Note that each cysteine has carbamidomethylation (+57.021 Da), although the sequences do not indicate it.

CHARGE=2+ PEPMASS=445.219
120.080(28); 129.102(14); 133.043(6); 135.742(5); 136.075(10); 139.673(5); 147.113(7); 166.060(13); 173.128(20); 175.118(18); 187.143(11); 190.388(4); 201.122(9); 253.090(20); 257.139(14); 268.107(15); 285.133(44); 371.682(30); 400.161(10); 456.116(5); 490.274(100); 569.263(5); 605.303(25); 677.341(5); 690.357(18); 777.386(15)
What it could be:
- FHDPAFR (good)
PTMs: none | Monoisotopic mass: 888.4242 Da | Matched intensity: 63% | Bonds covered: 4 of 6 | Neutral mass: 888.423 Da | Order taken from the database: P4-F6
Assignments: immonium F at 120.080, y1 at 175.118, HD internal at 253.090, a2 at 257.139, b2 at 285.133, y6 2+ at 371.682, b3 at 400.161, y4 at 490.274, y5 at 605.303

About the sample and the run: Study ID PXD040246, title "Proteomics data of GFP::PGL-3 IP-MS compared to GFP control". Source organism: Caenorhabditis elegans. Immunoprecipitation-mass spectrometry was used to identify protein components of PGL granules in heat-stressed Caenorhabditis elegans embryos. GFP::PGL-3 was pulled down with GFP-Trap beads from extracts of embryos grown at 26 °C and compared with a GFP-only control pull-down. The peptides come from proteins digested with trypsin. MS/MS on Orbitrap Exploris 480, fragmentation by HCD.